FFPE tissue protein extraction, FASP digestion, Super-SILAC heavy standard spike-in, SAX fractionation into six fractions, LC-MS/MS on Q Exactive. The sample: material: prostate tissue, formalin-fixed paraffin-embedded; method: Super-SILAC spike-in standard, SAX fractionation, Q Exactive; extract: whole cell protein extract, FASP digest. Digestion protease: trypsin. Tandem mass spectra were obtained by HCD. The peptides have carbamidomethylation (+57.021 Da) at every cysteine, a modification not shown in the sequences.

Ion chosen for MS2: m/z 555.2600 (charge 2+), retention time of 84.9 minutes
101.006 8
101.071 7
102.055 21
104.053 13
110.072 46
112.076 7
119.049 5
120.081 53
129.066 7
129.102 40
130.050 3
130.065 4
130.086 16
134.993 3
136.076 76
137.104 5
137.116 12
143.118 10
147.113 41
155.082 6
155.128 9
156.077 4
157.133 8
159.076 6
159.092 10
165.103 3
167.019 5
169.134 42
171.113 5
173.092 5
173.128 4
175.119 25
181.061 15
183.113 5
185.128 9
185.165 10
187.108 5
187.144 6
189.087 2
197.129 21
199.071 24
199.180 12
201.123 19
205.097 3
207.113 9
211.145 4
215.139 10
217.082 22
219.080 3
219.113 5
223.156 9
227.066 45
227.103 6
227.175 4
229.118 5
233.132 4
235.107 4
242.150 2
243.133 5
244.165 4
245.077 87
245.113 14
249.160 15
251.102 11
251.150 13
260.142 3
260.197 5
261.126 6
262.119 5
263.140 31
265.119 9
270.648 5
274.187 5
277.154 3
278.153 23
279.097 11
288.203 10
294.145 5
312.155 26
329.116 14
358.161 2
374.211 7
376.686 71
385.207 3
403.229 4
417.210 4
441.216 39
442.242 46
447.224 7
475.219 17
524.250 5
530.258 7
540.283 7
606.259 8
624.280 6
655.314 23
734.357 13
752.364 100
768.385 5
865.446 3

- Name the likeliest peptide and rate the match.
  EDIPVN[+0.9840]YMK (confidence 98%)

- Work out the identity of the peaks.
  [(102.055, "a1"), (104.053, "Imm-M"), (129.102, "y1-H2O"), (130.086, "y1-NH3"), (136.076, "Imm-Y"), (147.113, "y1"), (169.134, "internal PV-CO"), (197.129, "internal PV"), (201.123, "internal DI-CO"), (211.145, "internal IP"), (217.082, "a2"), (227.066, "b2-H2O"), (229.118, "internal DI"), (245.077, "b2"), (251.102, "internal N[+0.9840]Y-CO"), (260.142, "y2-H2O"), (261.126, "y2-NH3"), (278.153, "y2"), (279.097, "internal N[+0.9840]Y"), (312.155, "internal PVN[+0.9840]"), (358.161, "b3"), (376.686, "y6++"), (441.216, "y3"), (475.219, "internal PVN[+0.9840]Y"), (606.259, "internal PVN[+0.9840]YM"), (655.314, "y5"), (752.364, "y6"), (865.446, "y7")]

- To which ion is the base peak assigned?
  m/z: 752.364 | Ion: y6 | Description: the last 6 residues (PVNYMK), charge 1+